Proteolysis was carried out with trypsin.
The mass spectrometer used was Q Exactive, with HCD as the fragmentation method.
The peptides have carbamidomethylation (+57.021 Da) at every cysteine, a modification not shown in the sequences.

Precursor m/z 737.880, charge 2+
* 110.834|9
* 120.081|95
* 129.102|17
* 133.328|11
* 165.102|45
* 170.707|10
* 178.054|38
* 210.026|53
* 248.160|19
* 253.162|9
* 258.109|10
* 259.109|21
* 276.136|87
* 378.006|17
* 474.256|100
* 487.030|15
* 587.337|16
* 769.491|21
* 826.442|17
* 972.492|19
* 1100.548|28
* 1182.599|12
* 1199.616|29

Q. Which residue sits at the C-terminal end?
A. Residue: lysine (K).

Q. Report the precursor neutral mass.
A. A neutral mass of 1473.745 Da follows from (m/z − 1.00728) × 2.

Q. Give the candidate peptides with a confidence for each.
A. FQVQEQQLPETK
Probability correct: 99%
Alternatives: n/a

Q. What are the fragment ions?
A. y2+ at 248.160, y4+ at 474.256, y5+ at 587.337, y8+ at 972.492, y9+ at 1100.548, y10+ at 1199.616, b2+ at 276.136, y1-H2O+ at 129.102, y7-NH3+ at 826.442, y10-NH3+ at 1182.599, b2-NH3+ at 259.109, internal QE at 258.109, imm F at 120.081

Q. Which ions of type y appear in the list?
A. y2, y4, y5, y8, y9 and y10.

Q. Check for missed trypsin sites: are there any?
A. No missed sites.